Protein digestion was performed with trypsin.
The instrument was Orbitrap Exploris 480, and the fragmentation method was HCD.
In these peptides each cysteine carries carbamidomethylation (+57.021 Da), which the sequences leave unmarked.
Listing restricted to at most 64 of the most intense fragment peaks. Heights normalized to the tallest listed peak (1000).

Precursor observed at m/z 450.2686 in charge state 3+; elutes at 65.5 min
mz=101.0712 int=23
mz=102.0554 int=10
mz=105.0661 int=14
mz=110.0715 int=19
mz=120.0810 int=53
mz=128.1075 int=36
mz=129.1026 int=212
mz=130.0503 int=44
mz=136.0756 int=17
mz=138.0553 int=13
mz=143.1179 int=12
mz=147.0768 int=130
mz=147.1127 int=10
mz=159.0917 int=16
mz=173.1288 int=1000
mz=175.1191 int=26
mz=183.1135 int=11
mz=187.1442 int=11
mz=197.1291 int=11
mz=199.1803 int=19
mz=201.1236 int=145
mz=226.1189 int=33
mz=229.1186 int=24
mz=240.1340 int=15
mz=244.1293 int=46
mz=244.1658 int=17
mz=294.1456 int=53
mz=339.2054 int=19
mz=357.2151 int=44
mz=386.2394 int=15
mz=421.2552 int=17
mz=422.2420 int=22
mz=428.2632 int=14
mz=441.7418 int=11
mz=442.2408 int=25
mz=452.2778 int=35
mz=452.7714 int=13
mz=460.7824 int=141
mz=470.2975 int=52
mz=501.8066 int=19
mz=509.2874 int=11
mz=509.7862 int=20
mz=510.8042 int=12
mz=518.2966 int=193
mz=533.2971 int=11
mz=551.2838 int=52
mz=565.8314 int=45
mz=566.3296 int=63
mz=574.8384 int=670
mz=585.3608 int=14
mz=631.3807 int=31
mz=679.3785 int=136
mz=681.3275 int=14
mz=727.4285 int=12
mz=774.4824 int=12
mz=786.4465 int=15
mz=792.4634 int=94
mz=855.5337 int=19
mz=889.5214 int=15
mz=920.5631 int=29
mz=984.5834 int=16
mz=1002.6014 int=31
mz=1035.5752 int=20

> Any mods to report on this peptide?
Modifications to report: none.

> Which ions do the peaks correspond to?
immonium Q at 101.0712; immonium E at 102.0554; immonium F at 120.0810; y1-NH3 at 130.0503; y1 at 147.0768; a2 at 173.1288; b2-H2O at 183.1135; b2 at 201.1236; int(ID) at 229.1186; int(DK) at 244.1293; y2 at 294.1456; int(IDK) at 357.2151; int(KEK) at 386.2394; y10+++ at 421.2552; y3 at 422.2420; y7++ at 460.7824; int(IIDK) at 470.2975; y8-H2O++ at 509.2874; y8-NH3++ at 509.7862; y8++ at 518.2966; y4 at 551.2838; y9-H2O++ at 565.8314; y9-NH3++ at 566.3296; y9++ at 574.8384; y10++ at 631.3807; y5 at 679.3785; y6 at 792.4634; y7 at 920.5631

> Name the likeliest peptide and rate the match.
  SIIDKIKEKFQ (prob. 0.99)